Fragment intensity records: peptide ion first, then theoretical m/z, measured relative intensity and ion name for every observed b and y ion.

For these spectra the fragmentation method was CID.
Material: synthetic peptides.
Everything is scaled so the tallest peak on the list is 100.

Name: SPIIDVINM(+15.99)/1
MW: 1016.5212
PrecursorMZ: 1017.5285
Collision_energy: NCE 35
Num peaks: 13
280.096 1 y2
298.176 3 b3
393.180 9 y3
411.260 7 b4
492.249 8 y4
526.287 27 b5
607.276 38 y5
625.356 100 b6
720.360 37 y6
738.440 92 b7
833.444 3 y7
852.483 42 b8
930.496 1 y8

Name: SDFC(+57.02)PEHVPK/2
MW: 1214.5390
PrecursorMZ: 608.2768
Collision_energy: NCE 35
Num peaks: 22
203.066 1 b2
244.166 14 y2
305.171 1 y5 2+
343.234 4 y3
350.135 9 b3
353.698 1 y6 2+
433.713 5 y7 2+
437.163 1 b7 2+
480.293 5 y4
486.698 1 b8 2+
507.247 100 y8 2+
510.165 12 b4
535.224 1 b9 2+
564.761 3 y9 2+
706.388 93 y6
736.261 2 b6
866.419 8 y7
873.320 8 b7
972.388 34 b8
1013.487 2 y8
1069.441 1 b9
1128.514 1 y9

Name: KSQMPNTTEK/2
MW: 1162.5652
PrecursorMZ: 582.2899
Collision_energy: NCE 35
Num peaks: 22
216.134 4 b2
276.155 5 y2
296.650 3 y5 2+
344.193 14 b3
345.177 13 y6 2+
377.203 3 y3
394.192 1 b7 2+
410.697 6 y7 2+
474.726 4 y8 2+
475.233 30 b4
478.251 9 y4
509.237 7 b9 2+
518.242 28 y9 2+
572.286 11 b5
686.329 6 b6
689.346 69 y6
787.377 3 b7
820.387 47 y7
888.424 8 b8
948.445 21 y8
1017.467 40 b9
1035.478 100 y9

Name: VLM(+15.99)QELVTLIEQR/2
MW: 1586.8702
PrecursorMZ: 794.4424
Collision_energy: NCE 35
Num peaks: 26
303.178 18 y2
360.195 5 b3
380.222 1 y6 2+
432.220 64 y3
486.298 1 y8 2+
488.254 3 b4
545.304 65 y4
614.848 1 y10 2+
617.296 19 b5
658.388 34 y5
688.366 36 y11 2+
730.380 25 b6
744.908 3 y12 2+
759.436 100 y6
829.449 42 b7
858.504 46 y7
930.496 13 b8
971.588 40 y8
1043.581 25 b9
1100.631 14 y9
1156.665 41 b10
1228.690 19 y10
1285.707 6 b11
1375.725 2 y11
1413.766 2 b12
1488.809 1 y12

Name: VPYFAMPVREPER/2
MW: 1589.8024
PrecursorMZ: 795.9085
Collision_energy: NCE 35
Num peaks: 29
304.162 3 y2
360.192 6 b3
393.217 1 y6 2+
401.214 79 y3
507.260 11 b4
507.263 11 y8 2+
530.257 14 y4
531.284 5 b9 2+
542.782 5 y9 2+
578.297 14 b5
595.805 4 b10 2+
616.316 24 y10 2+
644.331 3 b11 2+
686.358 5 y5
697.848 24 y11 2+
709.338 24 b6
746.374 69 y12 2+
785.426 4 y6
806.391 1 b7
882.479 23 y7
905.459 3 b8
1013.520 9 y8
1061.560 16 b9
1084.557 10 y9
1190.603 100 b10
1231.625 7 y10
1287.655 2 b11
1394.688 3 y11
1416.698 56 b12

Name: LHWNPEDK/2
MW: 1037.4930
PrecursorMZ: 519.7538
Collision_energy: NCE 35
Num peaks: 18
147.113 1 y1
251.150 44 b2
262.140 10 y2
276.140 1 b4 2+
389.188 1 b6 2+
391.182 3 y3
394.682 1 y6 2+
437.230 10 b3
446.701 2 b7 2+
463.212 45 y7 2+
488.235 14 y4
551.273 7 b4
602.278 15 y5
648.325 1 b5
777.368 14 b6
788.357 100 y6
892.395 6 b7
925.416 1 y7

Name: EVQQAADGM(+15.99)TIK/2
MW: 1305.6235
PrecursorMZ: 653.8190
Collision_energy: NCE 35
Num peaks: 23
229.118 4 b2
260.197 3 y2
357.177 5 b3
361.245 11 y3
376.186 1 y7 2+
475.734 5 y9 2+
485.235 4 b4
508.280 5 y4
539.763 63 y10 2+
556.273 23 b5
565.301 32 y5
589.298 2 y11 2+
627.310 15 b6
680.328 61 y6
742.337 6 b7
751.365 100 y7
799.358 1 b8
822.403 51 y8
946.393 5 b9
950.461 32 y9
1047.441 2 b10
1078.520 10 y10
1160.525 8 b11

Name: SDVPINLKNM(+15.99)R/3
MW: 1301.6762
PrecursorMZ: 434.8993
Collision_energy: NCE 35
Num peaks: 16
175.119 4 y1
203.066 13 b2
302.135 16 b3
322.154 1 y2
339.192 1 y5 2+
396.213 1 y6 2+
399.187 4 b4
452.755 7 y7 2+
501.282 100 y8 2+
550.816 57 y9 2+
564.292 1 y4
608.329 5 y10 2+
626.314 1 b6
677.376 1 y5
739.398 1 b7
791.419 1 y6

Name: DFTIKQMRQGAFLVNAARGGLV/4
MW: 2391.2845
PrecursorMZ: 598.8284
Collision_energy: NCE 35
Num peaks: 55
231.170 1 y2
251.161 1 y5 2+
263.103 1 b2
286.679 1 y6 2+
288.192 1 y3
303.168 1 b5 2+
322.198 2 y7 2+
345.213 3 y4
364.150 1 b3
367.198 1 b6 2+
379.219 14 y8 2+
383.534 1 b9 3+
426.220 1 b11 3+
428.754 5 y9 2+
432.718 1 b7 2+
477.234 1 b4
485.296 2 y10 2+
501.314 8 y5
510.295 1 y15 3+
512.938 9 b13 3+
558.830 3 y11 2+
572.352 32 y6
583.975 9 b15 3+
596.661 1 y17 3+
603.308 1 b10 2+
605.329 1 b5
631.333 4 b17 3+
638.827 2 b11 2+
643.389 12 y7
683.367 23 b18 3+
686.888 1 y14 2+
702.374 3 b19 3+
710.737 1 y20 3+
712.361 14 b12 2+
721.381 25 b20 3+
733.388 1 b6
757.432 28 y8
759.076 100 b21 3+
759.760 47 y21 3+
764.939 2 y15 2+
768.903 83 b13 2+
818.437 47 b14 2+
830.459 1 y16 2+
856.500 1 y9
864.428 1 b7
875.459 18 b15 2+
894.489 1 y17 2+
910.977 2 b16 2+
946.496 1 b17 2+
958.536 1 y18 2+
969.584 1 y10
1020.530 1 b8
1024.547 1 b18 2+
1065.602 1 y20 2+
1081.568 5 b20 2+

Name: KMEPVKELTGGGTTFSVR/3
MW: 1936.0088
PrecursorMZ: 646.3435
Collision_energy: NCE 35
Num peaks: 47
181.113 1 y3 2+
195.096 1 b3 2+
260.143 2 b2
274.187 1 y2
293.157 1 b5 2+
305.171 1 y5 2+
357.204 2 b6 2+
361.219 3 y3
384.206 1 y7 2+
389.185 12 b3
412.717 2 y8 2+
421.726 4 b7 2+
441.227 2 y9 2+
478.268 8 b8 2+
486.238 3 b4
508.288 11 y4
528.792 7 b9 2+
548.293 7 y11 2+
557.302 8 b10 2+
585.307 17 b5
609.336 17 y5
612.815 6 y12 2+
664.848 5 b13 2+
676.862 10 y13 2+
710.383 10 y6
713.401 8 b6
715.371 6 b14 2+
726.396 5 y14 2+
767.405 14 y7
774.923 49 y15 2+
824.426 24 y8
832.422 6 b16 2+
839.444 27 y16 2+
842.444 5 b7
881.448 39 y9
904.964 100 y17 2+
955.528 4 b8
982.495 19 y10
1056.576 1 b9
1095.579 4 y11
1113.597 1 b10
1170.619 1 b11
1224.622 3 y12
1227.640 1 b12
1352.717 1 y13
1429.736 1 b14
1548.838 1 y15

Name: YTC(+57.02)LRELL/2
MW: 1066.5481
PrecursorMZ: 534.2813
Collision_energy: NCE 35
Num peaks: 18
245.186 10 y2
265.118 27 b2
322.211 1 y5 2+
347.671 3 b5 2+
374.229 2 y3
402.226 21 y6 2+
412.192 6 b6 2+
425.149 12 b3
452.750 12 y7 2+
468.734 85 b7 2+
530.330 9 y4
538.233 1 b4
643.414 24 y5
694.334 11 b5
803.444 100 y6
823.377 20 b6
904.492 9 y7
936.461 22 b7